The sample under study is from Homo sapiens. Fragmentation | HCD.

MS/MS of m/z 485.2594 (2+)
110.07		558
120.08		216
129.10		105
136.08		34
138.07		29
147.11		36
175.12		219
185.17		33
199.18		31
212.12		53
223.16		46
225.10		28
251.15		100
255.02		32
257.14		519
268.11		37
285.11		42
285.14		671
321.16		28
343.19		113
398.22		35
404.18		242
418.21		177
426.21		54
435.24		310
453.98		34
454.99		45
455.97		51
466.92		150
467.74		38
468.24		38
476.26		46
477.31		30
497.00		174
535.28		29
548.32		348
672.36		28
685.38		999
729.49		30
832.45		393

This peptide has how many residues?
7 residues long.

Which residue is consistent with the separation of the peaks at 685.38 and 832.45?
The interval measures 147.07 and matches phenylalanine (F), residue mass 147.07.

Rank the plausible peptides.
HFHLPYR (98%)

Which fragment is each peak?
mz,ion
110.07,H immonium
120.08,F immonium
136.08,Y immonium
175.12,y1
223.16,internal-HL-CO
251.15,internal-HL
257.14,a2
285.14,b2
321.16,y2-NH3
343.19,y5++
398.22,internal-FHL
404.18,b3-H2O
418.21,y3-NH3
435.24,y3
476.26,precursor-H2O++
535.28,b4
548.32,y4
685.38,y5
832.45,y6